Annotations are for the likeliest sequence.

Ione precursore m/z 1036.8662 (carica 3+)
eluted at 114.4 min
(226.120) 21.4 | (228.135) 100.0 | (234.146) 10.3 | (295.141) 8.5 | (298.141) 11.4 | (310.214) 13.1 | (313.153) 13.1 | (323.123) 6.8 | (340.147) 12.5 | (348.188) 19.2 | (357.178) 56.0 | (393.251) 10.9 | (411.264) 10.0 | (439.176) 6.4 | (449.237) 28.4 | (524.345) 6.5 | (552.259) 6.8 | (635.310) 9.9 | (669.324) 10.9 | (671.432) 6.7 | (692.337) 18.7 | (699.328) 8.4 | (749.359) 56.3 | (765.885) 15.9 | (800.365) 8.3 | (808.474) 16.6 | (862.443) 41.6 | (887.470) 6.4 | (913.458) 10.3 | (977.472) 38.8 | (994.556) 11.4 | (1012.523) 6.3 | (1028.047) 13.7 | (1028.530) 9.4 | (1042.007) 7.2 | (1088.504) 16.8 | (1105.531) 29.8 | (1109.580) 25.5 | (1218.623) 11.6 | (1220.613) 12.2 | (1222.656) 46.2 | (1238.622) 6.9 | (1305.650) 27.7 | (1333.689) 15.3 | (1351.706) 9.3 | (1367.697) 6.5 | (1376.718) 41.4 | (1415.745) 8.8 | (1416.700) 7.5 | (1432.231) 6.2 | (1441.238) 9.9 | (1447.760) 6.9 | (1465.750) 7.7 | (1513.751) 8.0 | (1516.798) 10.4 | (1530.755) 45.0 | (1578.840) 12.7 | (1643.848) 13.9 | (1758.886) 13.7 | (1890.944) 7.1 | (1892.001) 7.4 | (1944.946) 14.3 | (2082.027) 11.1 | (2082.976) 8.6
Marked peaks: y2 234.146; y3 348.188; y4 449.237; y5 635.310; y6 692.337; y7 749.359; y8 862.443; y9 977.472; y10 1105.531; y11 1218.623; y12 1305.650; y14 1530.755; y14^2 765.885; y15 1643.848; y16 1758.886; y17 1944.946; y18 2082.027; y24^2 1376.718; y25^2 1441.238; b2 228.135; b3 357.178; b12 1465.750; b13 1578.840; y10-17 1088.504; y13-17 1416.700; y14-17 1513.751; y24-18^2 1367.697; y25-18^2 1432.231; b3-17 340.147; b11-17 1333.689; b12-18 1447.760; internal PQ 226.120; internal PQS-18 295.141; internal PLV 310.214; internal PQS 313.153; internal PLVT 411.264; internal HWD 439.176; internal PLVTL 524.345; internal HWDL 552.259; internal PQSLQD 669.324
Proposed sequence: NIEPLVTLFHWDLPQSLQDLGGWTNSK
Estimated confidence: 99%
PTMs: none
Elemental formula: C143H214N36O42
Calculated monoisotopic mass: 3107.5716 Da
Precursor error: +1.7 ppm
Explained intensity: 75%
Bonds covered: 18 of 26
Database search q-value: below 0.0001
Measured neutral mass: 3107.577 Da

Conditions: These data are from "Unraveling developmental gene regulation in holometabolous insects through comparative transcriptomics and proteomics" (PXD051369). The sample comes from Bombyx mori. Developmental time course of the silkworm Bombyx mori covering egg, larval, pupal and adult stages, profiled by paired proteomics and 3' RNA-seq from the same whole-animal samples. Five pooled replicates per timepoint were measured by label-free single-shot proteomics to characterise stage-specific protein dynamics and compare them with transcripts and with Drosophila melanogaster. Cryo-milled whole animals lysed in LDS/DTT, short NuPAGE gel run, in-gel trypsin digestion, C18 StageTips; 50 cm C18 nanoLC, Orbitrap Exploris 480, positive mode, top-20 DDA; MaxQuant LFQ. The sample: material: whole animal; time: pupa, day 3 post-pupation; stage: pupa. The digesting enzyme was trypsin. Acquisition: HCD on Orbitrap Exploris 480.